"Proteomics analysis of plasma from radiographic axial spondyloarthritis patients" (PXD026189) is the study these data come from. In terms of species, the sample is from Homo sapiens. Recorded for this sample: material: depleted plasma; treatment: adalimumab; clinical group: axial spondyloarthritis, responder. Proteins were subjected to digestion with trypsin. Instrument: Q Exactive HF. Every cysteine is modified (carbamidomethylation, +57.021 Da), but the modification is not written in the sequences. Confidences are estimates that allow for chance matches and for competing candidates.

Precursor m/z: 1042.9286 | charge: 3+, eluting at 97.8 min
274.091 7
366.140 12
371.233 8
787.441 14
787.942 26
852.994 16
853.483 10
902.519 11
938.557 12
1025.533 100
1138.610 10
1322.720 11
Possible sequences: {"RVHAN(deam)PLLIDVVTYLVALIPEPSAQQLR": "45%", "RVHANPLLIDVVTYLVALIPEPSAQQLR at M+1": "10%", "something unlisted": "45%"}
Precursor neutral mass: 3125.764 Da
Peak identities (top candidate):
1025.533,y9
1138.610,y10
1322.720,y12
902.519,b8
853.483,b15^2+
938.557,b17^2+
787.942,b14-H2O^2+